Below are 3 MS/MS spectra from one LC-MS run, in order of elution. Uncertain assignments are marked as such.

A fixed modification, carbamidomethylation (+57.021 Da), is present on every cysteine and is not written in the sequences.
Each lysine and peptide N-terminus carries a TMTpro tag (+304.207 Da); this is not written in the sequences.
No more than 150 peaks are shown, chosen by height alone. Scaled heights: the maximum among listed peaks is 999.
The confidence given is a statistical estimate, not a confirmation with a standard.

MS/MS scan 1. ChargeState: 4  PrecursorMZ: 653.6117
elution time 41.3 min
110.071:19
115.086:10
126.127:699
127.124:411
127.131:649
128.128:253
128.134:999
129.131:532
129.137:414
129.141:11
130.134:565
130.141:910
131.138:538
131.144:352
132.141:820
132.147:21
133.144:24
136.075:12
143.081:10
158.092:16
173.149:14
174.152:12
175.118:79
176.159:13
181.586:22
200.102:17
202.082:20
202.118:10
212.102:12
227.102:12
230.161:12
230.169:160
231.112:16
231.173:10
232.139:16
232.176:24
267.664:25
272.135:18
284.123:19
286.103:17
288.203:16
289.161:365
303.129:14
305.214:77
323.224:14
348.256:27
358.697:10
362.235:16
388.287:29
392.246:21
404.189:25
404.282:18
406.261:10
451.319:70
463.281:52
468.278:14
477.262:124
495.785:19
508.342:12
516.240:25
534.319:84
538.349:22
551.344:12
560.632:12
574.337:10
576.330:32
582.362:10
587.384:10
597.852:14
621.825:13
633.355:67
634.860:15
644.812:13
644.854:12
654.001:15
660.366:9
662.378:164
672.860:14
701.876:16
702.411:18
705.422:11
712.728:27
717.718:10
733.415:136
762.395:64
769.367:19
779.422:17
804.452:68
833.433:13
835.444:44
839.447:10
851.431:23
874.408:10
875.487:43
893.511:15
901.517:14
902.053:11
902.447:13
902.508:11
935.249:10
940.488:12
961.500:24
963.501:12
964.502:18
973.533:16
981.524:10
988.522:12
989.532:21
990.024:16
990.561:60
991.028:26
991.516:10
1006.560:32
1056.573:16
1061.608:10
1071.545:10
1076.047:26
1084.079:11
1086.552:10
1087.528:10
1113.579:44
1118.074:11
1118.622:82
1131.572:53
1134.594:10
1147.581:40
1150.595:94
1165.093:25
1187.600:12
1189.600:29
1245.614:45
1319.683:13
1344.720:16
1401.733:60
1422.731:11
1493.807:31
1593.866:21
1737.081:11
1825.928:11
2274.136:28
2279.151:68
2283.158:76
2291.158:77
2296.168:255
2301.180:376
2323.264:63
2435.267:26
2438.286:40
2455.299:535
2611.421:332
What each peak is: none
Interpretation: unknown
Neutral mass: 2610.418 Da

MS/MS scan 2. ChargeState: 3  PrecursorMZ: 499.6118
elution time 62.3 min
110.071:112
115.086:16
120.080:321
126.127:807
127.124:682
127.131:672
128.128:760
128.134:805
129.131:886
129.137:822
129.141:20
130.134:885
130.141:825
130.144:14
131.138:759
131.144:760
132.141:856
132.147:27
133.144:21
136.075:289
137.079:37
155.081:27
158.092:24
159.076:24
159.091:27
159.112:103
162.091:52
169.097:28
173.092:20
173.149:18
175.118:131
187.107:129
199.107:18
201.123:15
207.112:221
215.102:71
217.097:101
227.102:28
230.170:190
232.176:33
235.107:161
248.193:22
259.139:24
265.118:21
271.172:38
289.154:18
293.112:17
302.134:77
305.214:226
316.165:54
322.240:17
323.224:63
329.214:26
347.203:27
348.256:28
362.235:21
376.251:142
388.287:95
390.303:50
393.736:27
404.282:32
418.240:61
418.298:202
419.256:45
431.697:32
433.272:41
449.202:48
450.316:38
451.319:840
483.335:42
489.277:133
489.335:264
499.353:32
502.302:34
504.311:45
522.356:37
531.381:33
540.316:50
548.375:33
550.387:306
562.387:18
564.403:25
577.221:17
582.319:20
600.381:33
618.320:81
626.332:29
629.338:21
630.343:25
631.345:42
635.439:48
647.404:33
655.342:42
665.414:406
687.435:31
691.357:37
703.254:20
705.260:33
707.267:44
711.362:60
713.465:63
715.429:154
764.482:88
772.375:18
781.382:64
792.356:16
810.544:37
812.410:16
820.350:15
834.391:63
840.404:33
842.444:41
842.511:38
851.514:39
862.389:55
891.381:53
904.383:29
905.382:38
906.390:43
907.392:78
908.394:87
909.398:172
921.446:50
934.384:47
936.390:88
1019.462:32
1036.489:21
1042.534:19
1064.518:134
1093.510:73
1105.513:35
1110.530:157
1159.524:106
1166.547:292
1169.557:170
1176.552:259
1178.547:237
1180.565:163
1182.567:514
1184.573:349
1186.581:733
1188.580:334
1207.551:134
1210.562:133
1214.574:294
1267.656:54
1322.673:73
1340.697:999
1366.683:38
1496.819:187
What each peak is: y_1 at 451.32, y_2 at 522.36, y_3 at 635.44, y_4++ at 393.74, b_1 at 419.26, b_2 at 582.32, b_3 at 711.36, b_4 at 862.39, a_4 at 834.39, precursor at 1496.82, immonium Y at 136.08, whole tag at 305.21, reporter ion at 126.13, reporter ion at 127.12, reporter ion at 127.13, reporter ion at 128.13, reporter ion at 128.13, reporter ion at 129.13, reporter ion at 129.14, reporter ion at 129.14, reporter ion at 130.13, reporter ion at 130.14, reporter ion at 130.14, reporter ion at 131.14, reporter ion at 131.14, reporter ion at 132.14, reporter ion at 132.15, reporter ion at 133.14, immonium Y isotope at 137.08
Interpretation: NYEEIAK plus a sodium ion in place of a proton (+21.982 Da), site not determined
Estimated probability: 0.40
Neutral mass: 1495.814 Da

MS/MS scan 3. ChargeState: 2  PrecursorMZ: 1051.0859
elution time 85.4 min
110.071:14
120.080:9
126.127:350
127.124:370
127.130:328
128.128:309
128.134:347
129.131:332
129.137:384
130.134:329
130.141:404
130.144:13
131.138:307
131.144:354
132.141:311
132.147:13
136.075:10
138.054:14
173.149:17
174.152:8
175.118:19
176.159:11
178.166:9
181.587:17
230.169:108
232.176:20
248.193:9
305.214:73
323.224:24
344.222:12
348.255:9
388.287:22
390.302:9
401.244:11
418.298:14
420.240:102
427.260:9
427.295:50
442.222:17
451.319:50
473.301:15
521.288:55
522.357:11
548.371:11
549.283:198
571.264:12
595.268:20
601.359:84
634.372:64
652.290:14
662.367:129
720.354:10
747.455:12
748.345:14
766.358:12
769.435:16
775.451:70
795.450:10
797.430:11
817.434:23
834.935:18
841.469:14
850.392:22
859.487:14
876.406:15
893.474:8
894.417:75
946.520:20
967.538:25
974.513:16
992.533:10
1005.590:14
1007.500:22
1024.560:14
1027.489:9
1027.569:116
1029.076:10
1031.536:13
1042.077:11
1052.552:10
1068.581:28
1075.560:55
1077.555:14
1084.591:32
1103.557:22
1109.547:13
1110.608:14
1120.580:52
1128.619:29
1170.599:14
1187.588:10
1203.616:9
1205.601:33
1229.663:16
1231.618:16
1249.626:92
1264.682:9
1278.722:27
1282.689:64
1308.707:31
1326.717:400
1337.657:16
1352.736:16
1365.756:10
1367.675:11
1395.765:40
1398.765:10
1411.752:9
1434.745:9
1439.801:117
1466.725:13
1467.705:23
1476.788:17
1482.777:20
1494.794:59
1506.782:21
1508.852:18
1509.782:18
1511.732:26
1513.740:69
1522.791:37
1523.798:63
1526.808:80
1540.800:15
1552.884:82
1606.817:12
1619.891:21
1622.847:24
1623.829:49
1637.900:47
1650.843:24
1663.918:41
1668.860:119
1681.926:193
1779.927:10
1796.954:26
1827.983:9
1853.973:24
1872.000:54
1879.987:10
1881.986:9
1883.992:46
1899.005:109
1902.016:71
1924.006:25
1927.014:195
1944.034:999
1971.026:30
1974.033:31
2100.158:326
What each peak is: y_1 at 451.32, y_4 at 817.43, y_6 at 1027.57, y_7 at 1128.62, y_8 at 1229.66, y_9 at 1326.72, y_10 at 1439.80, y_11 at 1552.88, y_12 at 1681.93, y_12++ at 841.47, b_1 at 420.24, b_2 at 549.28, b_3 at 662.37, b_4 at 775.45, b_11 at 1522.79, b_12 at 1650.84, y_7-H2O at 1110.61, y_9-H2O at 1308.71, y_12-H2O at 1663.92, a_2 at 521.29, a_3 at 634.37, a_4 at 747.46, a_11 at 1494.79, a_12 at 1622.85, precursor-H2O++ at 1042.08, whole tag at 305.21, reporter ion at 126.13, reporter ion at 127.12, reporter ion at 127.13, reporter ion at 128.13, reporter ion at 128.13, reporter ion at 129.13, reporter ion at 129.14, reporter ion at 130.13, reporter ion at 130.14, reporter ion at 130.14, reporter ion at 131.14, reporter ion at 131.14, reporter ion at 132.14, reporter ion at 132.15, b_11 isotope at 1523.80
Interpretation: DEILPTTPISEQK with a sodium ion in place of a proton (+21.982 Da); the site is not settled
Estimated probability: 0.90
Protein: Small ribosomal subunit protein uS3 (Rps3, P62908)
Organism: Mus musculus
Neutral mass: 2100.157 Da

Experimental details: The sample under study is from Mus musculus. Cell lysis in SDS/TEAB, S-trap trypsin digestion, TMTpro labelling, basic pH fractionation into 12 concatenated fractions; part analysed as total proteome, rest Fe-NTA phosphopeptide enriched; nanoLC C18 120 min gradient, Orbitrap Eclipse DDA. Enzyme used for proteolysis: trypsin.